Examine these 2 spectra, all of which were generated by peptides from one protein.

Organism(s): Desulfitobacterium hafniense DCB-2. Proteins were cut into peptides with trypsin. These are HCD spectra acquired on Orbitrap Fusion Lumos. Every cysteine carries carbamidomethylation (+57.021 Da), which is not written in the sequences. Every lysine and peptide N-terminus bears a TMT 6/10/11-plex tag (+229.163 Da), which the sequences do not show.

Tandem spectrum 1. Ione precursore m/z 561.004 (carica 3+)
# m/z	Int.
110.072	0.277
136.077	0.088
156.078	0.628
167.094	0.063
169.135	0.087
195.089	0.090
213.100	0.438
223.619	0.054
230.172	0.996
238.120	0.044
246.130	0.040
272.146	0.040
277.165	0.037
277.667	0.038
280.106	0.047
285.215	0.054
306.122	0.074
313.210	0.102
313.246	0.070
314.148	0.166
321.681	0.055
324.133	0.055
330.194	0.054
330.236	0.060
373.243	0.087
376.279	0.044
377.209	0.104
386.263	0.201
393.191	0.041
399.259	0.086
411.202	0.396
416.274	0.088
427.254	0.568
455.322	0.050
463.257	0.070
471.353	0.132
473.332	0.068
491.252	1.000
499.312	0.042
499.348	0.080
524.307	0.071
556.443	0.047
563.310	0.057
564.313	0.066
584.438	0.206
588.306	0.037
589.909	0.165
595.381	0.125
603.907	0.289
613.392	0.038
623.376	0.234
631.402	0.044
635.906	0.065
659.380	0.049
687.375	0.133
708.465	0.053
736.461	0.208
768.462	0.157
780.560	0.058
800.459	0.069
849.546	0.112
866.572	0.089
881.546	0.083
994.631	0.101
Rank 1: M[+15.9949]NPVLLKPTGH - secure
Assigned peaks:
110.072,immonium H
156.078,y1
195.089,y2-H2O
213.100,y2
230.172,tag ion
314.148,y3
377.209,b1
393.191,y4-H2O
411.202,y4
427.254,b2-CH4SO
455.322,internal KP
463.257,a2
471.353,internal LK
491.252,b2
524.307,b3-CH4SO
584.438,internal LLK
588.306,b3
613.392,internal KPTG
623.376,b4-CH4SO
635.906,b7 2+
659.380,a4
687.375,b4
736.461,b5-CH4SO
768.462,y5
780.560,internal PVLLK
800.459,b5
849.546,b6-CH4SO
881.546,y6
994.631,y7

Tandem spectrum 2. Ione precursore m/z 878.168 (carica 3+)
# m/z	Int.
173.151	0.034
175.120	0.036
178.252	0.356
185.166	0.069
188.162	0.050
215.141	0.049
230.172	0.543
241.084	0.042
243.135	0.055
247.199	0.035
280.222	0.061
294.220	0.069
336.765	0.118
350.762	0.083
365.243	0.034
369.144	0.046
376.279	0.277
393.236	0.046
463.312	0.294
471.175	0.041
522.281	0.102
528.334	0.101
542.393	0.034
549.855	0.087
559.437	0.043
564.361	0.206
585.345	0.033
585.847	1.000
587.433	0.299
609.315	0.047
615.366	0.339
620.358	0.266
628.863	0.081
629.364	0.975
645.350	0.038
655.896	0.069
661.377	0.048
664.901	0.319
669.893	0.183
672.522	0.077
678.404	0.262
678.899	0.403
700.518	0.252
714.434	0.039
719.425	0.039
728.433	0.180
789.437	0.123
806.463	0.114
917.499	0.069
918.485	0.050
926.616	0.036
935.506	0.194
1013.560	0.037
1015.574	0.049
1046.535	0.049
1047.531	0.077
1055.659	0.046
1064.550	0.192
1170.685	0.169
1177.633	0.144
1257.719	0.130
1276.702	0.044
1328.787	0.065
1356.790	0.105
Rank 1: KIPEEDSVVLEEQNTSK - secure
Assigned peaks:
215.141,internal LE-CO
230.172,tag ion
243.135,internal LE
294.220,b1 2+
350.762,b2 2+
376.279,y1
463.312,y2
471.175,internal PEED
528.334,b5 2+
559.437,a1
564.361,y3
585.847,b6 2+
587.433,b1
620.358,b7-H2O 2+
629.364,b7 2+
661.377,y4-NH3
669.893,b8-H2O 2+
672.522,a2
678.404,y4
678.899,b8 2+
700.518,b2
719.425,b9-H2O 2+
728.433,b9 2+
789.437,y5-NH3
806.463,y5
917.499,y6-H2O
918.485,y6-NH3
926.616,b4
935.506,y6
1046.535,y7-H2O
1047.531,y7-NH3
1055.659,b5
1064.550,y7
1170.685,b6
1177.633,y8
1257.719,b7
1276.702,y9
1328.787,a8
1356.790,b8

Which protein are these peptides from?
Cobyric acid synthase (cobQ, B8G242).

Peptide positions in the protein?
MNPVLLKPTGH (79-89), KIPEEDSVVLEEQNTSK (237-253).

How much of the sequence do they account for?
Out of 514 residues, 28; that is 5%.